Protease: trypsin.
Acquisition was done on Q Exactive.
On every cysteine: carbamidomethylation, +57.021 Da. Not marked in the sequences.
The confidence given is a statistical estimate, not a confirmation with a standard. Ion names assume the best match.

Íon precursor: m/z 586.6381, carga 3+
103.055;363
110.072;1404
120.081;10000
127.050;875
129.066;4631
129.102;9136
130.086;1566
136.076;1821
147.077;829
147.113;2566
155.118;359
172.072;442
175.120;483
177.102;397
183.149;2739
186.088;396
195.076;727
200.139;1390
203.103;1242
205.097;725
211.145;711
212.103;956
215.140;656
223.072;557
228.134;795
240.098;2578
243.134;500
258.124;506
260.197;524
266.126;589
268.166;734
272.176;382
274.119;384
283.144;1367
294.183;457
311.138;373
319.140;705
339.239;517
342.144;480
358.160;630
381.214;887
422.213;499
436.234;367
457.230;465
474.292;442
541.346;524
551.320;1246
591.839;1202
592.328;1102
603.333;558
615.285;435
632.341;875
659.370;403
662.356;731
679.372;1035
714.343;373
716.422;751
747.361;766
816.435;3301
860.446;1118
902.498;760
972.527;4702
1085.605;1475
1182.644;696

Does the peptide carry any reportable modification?
Negative.

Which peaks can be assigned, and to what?
147.113 y1, 294.183 y2, 381.214 y3, 551.320 y5, 679.372 y6, 816.435 y7, 972.527 y9, 1085.605 y10, 1182.644 y11, 591.839 y11(2+), 129.102 y1-18, 130.086 y1-17, 662.356 y6-17, 240.098 b2-18, 172.072 int GN, 177.102 int FG-28, 183.149 int PI-28, 186.088 int QG, 205.097 int FG, 211.145 int PI, 212.103 int NP, 266.126 int HQ, 268.166 int PIG, 319.140 int FGN, 422.213 int GVHQ, 436.234 int HQGI, 110.072 immonium H, 120.081 immonium F

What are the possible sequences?
EQFGNPIGVHQGISFK
Confidence: 99%
Likely also present: AKAWIEDVIK, 2+, precursor 586.84. Ions: 200.139 b2, 260.197 y2, 474.292 y4, 603.333 y5, 716.422 y6, 902.498 y7